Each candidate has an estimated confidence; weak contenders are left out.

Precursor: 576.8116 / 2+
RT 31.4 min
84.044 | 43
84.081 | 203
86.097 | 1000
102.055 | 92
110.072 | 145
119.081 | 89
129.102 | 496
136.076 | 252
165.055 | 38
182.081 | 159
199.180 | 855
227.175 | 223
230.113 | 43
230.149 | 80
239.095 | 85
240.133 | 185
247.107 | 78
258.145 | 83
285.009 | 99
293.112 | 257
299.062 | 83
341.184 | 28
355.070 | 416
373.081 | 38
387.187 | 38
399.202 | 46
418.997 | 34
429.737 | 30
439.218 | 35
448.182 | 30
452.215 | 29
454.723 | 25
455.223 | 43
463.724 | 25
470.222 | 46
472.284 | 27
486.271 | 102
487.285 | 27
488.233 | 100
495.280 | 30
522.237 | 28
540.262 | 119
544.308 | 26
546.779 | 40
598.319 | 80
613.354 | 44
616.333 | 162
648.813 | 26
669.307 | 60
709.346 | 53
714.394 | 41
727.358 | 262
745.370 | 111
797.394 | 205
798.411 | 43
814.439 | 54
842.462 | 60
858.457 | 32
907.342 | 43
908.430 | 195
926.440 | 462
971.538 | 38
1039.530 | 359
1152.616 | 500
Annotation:
* 182.081 = y1
* 439.218 = y3
* 540.262 = y4
* 669.307 = y5
* 797.394 = y6
* 399.202 = y6^2
* 926.440 = y7
* 463.724 = y7^2
* 1039.530 = y8
* 227.175 = b2
* 613.354 = b5
* 714.394 = b6
* 971.538 = b8
* 486.271 = b8^2
* 293.112 = y2-H2O
* 908.430 = y7-H2O
* 454.723 = y7-H2O^2
* 199.180 = a2
* 1152.616 = precursor
* 230.149 = int. TK
* 240.133 = int. EK-H2O
* 258.145 = int. EK
* 387.187 = int. EKE
* 487.285 = int. KETK
* 488.233 = int. EKET
* 84.044 = imm(E-H2O)
* 84.081 = imm(K-NH3)
* 86.097 = imm(L/I)
* 102.055 = imm(E)
* 136.076 = imm(Y)
Proposed peptide: IIEKETKEY
Match probability: 99%
Mods: none; Chemical formula: C52H85N11O18; Theoretical neutral mass: 1151.6074 Da; Precursor error: +1.1 ppm; Bonds covered: 7 of 8; Protein: Lanosterol 14-alpha demethylase (CYP51A1, Q16850); Protein positions: 180-188; Species: Homo sapiens; Precursor neutral mass: 1151.609 Da; Residues whose order the peaks leave open: K7-E8

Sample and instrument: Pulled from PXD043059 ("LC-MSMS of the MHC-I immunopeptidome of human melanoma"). Organism: Homo sapiens. Recorded for this sample: extract: MHC class I immunoprecipitated peptides. These are peptides measured without any protease digest. Mass spectrometer used: orbitrap.